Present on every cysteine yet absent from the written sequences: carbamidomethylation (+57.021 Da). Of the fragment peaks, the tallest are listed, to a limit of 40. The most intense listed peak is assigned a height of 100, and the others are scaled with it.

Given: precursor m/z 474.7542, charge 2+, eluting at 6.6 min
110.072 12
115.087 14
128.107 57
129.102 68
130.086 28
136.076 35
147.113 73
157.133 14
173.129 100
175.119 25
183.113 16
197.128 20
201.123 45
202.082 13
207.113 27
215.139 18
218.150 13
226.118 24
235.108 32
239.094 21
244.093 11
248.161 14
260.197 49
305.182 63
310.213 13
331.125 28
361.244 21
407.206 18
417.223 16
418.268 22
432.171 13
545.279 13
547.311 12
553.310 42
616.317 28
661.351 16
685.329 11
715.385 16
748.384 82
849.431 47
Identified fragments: y1 +K 147.113, y2 +A 218.150, y3 +S 305.182, y4 +I 418.268, y5 +E 547.311, y6 +N 661.351, y7 +S 748.384, y8 +T 849.431, b2 +VT 201.123, y1-H2O 129.102, y1-NH3 130.086, b2-H2O 183.113, a2 173.129, internal SN 202.082, internal NE 244.093, internal SNE 331.125, internal TSNE 432.171
Rank 1: VTSNEISAK (very high)
Chemical formula: C39H69N11O16
Matched intensity: 55%
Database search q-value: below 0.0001
Neutral mass: 947.494 Da
Order not shown by the fragments: none

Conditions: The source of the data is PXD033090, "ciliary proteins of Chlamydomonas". Sampled organism(s): Chlamydomonas reinhardtii. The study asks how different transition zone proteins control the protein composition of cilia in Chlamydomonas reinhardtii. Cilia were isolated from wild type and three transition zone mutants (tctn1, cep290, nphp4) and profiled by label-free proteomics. Sample details: strain: 21gr (CC-1690, mt+); genotype: wild type; material: cilia. Digestion protease: trypsin. Instrument: Q Exactive HF; fragmentation: HCD.